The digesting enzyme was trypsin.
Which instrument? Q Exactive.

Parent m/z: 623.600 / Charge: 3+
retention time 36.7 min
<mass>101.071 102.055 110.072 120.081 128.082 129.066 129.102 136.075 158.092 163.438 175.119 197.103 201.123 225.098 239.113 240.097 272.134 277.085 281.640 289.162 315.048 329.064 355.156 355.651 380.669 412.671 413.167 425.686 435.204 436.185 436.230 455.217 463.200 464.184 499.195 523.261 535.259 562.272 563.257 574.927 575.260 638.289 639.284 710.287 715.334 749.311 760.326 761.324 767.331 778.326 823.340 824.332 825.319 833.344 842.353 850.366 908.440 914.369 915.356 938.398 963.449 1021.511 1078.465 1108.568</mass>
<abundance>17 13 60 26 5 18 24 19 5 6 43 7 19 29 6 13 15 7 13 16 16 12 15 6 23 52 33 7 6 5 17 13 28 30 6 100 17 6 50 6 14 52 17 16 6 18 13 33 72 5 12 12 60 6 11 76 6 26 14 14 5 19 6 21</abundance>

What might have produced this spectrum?
1. QQSHVM[+15.9949]DIM[+15.9949]EDSFNR, very strong

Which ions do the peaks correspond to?
175.119 -> y1 +R, 289.162 -> y2 +N, 436.230 -> y3 +F, 523.261 -> y4 +S, 638.289 -> y5 +D, 767.331 -> y6 +E, 914.369 -> y7 +M[+15.9949], 842.353 -> b7, 158.092 -> y1-NH3, 272.134 -> y2-NH3, 850.366 -> y7-CH4SO, 963.449 -> y8-CH4SO, 239.113 -> b2-H2O, 240.097 -> b2-NH3, 463.200 -> b4-H2O, 464.184 -> b4-NH3, 562.272 -> b5-H2O, 563.257 -> b5-NH3, 281.640 -> b5-H2O++, 710.287 -> b6-NH3, 355.156 -> b6-H2O++, 355.651 -> b6-NH3++, 824.332 -> b7-H2O, 825.319 -> b7-NH3, 412.671 -> b7-H2O++, 413.167 -> b7-NH3++, 938.398 -> b8-NH3, 101.071 -> a1, 197.103 -> int SH-CO, 225.098 -> int SH, 277.085 -> int M[+15.9949]E, 499.195 -> int HVM[+15.9949]D, 102.055 -> immonium E, 110.072 -> immonium H, 120.081 -> immonium F

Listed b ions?
b7.

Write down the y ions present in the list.
y1, y2, y3, y4, y5, y6 and y7.